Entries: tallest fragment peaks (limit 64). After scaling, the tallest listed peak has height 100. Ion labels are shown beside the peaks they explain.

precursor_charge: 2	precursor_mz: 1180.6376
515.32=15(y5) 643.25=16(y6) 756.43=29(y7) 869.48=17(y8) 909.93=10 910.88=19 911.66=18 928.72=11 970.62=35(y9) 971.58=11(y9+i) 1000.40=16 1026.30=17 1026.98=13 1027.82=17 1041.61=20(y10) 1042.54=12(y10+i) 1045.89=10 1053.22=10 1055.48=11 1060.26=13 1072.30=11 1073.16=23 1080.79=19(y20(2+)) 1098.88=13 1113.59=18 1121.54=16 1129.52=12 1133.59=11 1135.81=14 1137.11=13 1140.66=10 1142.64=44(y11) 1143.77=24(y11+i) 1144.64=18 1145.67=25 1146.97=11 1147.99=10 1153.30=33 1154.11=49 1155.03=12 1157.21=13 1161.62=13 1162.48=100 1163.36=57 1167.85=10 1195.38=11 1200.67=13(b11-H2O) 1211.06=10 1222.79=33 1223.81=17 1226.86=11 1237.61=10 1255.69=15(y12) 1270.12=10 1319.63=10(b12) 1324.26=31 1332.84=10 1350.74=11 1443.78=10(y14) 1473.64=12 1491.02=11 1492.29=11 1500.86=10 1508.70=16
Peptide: TVPIYVEDSTLTATLLQSGVPR, good
Modified residues: none
Calculated mass: 2359.2635 Da
Explained intensity: 25%
Bond coverage: 10 of 21
Source protein: Tyrosine-protein kinase ephrin type A/B receptor-like domain-containing protein (CHLRE_16g650600v5, A8J9H7)
Protein positions: 146-167
Observed mass: 2359.261 Da
Stretches of unproven order: T1-V2, P3-D8, S9-T10, S18-R22

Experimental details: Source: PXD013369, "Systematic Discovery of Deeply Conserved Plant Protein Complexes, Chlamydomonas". The sample analysed here came from Chlamydomonas reinhardtii. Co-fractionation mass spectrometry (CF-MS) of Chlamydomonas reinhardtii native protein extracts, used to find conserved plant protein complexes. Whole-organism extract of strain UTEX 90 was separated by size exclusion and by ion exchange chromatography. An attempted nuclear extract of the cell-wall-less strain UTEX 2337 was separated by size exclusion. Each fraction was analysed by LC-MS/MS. Sample conditions: run type: fraction series; strain: UTEX 2337 (cell wall-less); material: whole cells; extract: nuclear extract (CelLytic PN kit); method: size exclusion fractionation (BioSep-SEC-s4000), Orbitrap Fusion; fraction: 14. Proteins were cut into peptides with trypsin. Fragment masses are of low resolution, good to about 0.5 m/z.